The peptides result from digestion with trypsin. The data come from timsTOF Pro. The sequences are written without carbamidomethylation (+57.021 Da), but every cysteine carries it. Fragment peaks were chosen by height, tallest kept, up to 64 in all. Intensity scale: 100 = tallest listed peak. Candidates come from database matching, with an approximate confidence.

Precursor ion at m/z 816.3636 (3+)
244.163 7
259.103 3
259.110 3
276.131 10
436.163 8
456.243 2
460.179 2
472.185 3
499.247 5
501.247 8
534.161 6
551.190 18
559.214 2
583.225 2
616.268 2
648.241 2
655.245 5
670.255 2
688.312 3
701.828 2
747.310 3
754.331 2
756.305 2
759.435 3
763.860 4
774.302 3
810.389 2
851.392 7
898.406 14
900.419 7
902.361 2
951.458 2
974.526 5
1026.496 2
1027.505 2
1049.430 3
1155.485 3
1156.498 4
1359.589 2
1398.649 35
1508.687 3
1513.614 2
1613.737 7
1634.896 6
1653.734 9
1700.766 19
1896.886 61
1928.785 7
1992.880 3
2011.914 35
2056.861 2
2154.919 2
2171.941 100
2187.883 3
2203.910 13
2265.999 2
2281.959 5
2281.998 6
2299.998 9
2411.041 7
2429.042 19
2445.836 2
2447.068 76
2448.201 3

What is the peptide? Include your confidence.
FQCDPVSSQPGSMKPGQCPDPK
Conf.: 99%
Other candidates: none close

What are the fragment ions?
244.16 (y2); 456.24 (y4); 616.27 (y5); 898.41 (y8); 1026.50 (y9); 1398.65 (y13); 763.86 (y14++); 1613.74 (y15); 1700.77 (y16); 900.42 (y17++); 1896.89 (y18); 2011.91 (y19); 2171.94 (y20); 2300.00 (y21); 276.13 (b2); 436.16 (b3); 551.19 (b4); 648.24 (b5); 747.31 (b6); 1049.43 (b9); 2203.91 (b20); 1508.69 (y14-H2O); 2154.92 (y20-NH3); 2282.00 (y21-H2O); 259.11 (b2-NH3); 534.16 (b4-NH3); 2447.07 (precursor); 472.19 (int CDPV); 499.25 (int PVSSQ); 501.25 (int PGSMK); 655.25 (int PGQCPD); 1027.51 (y9 13C)